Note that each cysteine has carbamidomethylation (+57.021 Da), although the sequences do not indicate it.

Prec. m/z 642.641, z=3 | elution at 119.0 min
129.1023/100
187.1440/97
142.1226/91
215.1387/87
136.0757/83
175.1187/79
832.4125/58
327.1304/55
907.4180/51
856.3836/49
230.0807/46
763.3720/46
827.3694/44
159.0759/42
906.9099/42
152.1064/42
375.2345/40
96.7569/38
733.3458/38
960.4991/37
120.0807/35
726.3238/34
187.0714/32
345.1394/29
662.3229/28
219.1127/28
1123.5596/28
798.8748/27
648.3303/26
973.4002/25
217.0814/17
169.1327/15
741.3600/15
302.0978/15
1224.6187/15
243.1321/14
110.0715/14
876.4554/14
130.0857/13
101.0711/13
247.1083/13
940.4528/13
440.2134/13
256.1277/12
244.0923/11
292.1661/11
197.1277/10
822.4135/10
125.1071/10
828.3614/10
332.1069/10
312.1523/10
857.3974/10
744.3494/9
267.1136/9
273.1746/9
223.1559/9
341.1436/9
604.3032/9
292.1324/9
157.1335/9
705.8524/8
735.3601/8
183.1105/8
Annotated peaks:
mz,ion
175.1187,y(1)
375.2345,y(3)
604.3032,y(5)
733.3458,y(6)
832.4125,y(7)
960.4991,y(8)
1123.5596,y(9)
1224.6187,y(10)
648.3303,y(11)^2
705.8524,y(12)^2
741.3600,y(13)^2
798.8748,y(14)^2
856.3836,y(15)^2
906.9099,y(16)^2
215.1387,b(2)
197.1277,b(2)-18
312.1523,b(3)-18
187.1440,a(2)
159.0759,int DA-28
187.0714,int DA
217.0814,int TD
244.0923,int EN
292.1661,int YK
302.0978,int DDA
332.1069,int TDD
136.0757,imm Y
907.4180,y(16)^2+i
Possible peptides:
1. LTDDADATYKVENDSLR (confidence 0.99)
Modifications: none; Formula: C80H128N22O33; Cleavages seen: 14 of 16; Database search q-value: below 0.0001; Source protein: von Willebrand factor A domain-containing protein 8 (TRIADDRAFT_52086, B3RLQ7); Residues: 693-709; Order not shown by the fragments: N13-D14, S15-L16

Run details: Sample: Trichoplax sp. H2. Experimental condition: material: whole animals. The peptides come from proteins digested with trypsin. For these measurements the instrument was Q Exactive and fragmentation was done by HCD.